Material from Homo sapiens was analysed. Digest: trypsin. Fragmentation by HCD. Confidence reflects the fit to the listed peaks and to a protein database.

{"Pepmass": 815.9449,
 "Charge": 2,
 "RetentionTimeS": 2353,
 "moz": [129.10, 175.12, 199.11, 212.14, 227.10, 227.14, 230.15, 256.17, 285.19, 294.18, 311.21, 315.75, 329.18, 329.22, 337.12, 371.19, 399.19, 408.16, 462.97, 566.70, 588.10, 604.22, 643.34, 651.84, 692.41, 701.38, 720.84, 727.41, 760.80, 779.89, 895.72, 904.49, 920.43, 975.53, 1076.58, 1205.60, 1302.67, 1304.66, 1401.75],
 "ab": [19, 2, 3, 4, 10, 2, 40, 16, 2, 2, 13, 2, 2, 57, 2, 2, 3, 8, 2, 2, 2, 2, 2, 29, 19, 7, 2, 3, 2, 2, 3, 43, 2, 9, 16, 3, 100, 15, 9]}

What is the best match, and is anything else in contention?
1. TKVPETAPN(+0.98)GTVLFR, 99%

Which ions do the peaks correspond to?
mz,ion
175.12,y1
692.41,y6
904.49,y8
975.53,y9
1076.58,y10
1302.67,y12
651.84,y12++
1401.75,y13
701.38,y13++
230.15,b2
329.22,b3
727.41,b7
212.14,b2-H2O
311.21,b3-H2O
199.11,internal-PE-CO
227.10,internal-PE
399.19,internal-PETA

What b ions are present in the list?
b2, b3 and b7.